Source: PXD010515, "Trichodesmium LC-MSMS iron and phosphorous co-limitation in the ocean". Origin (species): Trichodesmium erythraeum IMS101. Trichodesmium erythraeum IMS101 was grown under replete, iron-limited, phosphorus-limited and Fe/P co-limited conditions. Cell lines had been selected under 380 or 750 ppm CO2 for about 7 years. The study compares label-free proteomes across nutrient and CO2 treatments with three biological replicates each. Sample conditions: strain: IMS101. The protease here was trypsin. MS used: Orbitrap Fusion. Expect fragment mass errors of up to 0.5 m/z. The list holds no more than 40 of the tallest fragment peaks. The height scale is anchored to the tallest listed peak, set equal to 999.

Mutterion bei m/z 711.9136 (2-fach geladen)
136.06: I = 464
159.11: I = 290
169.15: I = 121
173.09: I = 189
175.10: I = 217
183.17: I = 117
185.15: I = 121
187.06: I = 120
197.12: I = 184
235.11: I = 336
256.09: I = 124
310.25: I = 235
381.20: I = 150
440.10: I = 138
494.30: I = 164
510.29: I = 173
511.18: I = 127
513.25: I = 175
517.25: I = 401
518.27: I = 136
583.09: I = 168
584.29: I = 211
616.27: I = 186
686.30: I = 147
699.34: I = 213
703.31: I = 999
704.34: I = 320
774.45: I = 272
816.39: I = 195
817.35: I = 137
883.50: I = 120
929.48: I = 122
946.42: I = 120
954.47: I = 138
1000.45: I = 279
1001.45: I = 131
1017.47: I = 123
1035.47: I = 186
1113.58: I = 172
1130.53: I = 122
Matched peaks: 703.31 -> y6, 816.39 -> y7 +L, 929.48 -> y8 +L, 1000.45 -> y9 +A, 1113.58 -> y10 +L, 310.25 -> b3 +IPV, 494.30 -> b5 +LA, 686.30 -> y6-NH3, 1130.53 -> b11-NH3, 183.17 -> a2, 704.34 -> y6 M+1, 1001.45 -> y9 M+1
Peptide candidates:
* IPVLALLPSENEK (0.99)
Mass error: -0.2 ppm
Intensity explained: 36%
Cleavages seen: 5 of 12
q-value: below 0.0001
Residues whose order the peaks leave open: I1-V3, P8-K13